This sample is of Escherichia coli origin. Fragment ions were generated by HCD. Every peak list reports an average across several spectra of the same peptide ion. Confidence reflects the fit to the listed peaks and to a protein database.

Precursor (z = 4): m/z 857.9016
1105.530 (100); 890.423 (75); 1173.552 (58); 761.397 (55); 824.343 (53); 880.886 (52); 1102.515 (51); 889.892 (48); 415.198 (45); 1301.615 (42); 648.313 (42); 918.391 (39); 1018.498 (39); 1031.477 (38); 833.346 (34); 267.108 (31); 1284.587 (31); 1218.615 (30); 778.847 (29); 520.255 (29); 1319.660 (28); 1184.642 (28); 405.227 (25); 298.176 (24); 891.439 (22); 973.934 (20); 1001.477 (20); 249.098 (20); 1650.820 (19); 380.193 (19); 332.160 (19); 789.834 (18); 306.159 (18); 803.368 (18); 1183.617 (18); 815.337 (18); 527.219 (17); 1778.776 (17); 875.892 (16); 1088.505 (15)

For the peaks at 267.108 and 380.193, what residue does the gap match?
The gap is 113.085, which matches leucine or isoleucine (L/I), residue mass 113.084.

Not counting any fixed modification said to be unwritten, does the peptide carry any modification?
Yes, specifically carbamidomethylation on C15.

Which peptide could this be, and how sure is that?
{"EHIEQAGVHSGDSAC[Carbamidomethyl]SLPAYTLSQEIQDVMR": "99%"}

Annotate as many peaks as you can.
mz,ion
249.098,b2-H2O
267.108,b2
298.176,internal SLP
306.159,y2
332.160,internal PAY
380.193,b3
405.227,y3
520.255,y4
648.313,y5
761.397,y6
789.834,b15++
824.343,b16-H2O++
833.346,b16++
880.886,b17-H2O++
889.892,b17++
973.934,b19++
1001.477,b9
1018.498,y8
1088.505,b10
1105.530,y9
1218.615,y10
1319.660,y11
1650.820,y14
1778.776,b17

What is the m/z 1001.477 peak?
The ion b9 accounts for m/z 1001.477: the first 9 residues (EHIEQAGVH), charge 1+.

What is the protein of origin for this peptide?
Carbamoyl phosphate synthase large chain (carB, P00968), residues 780 to 810.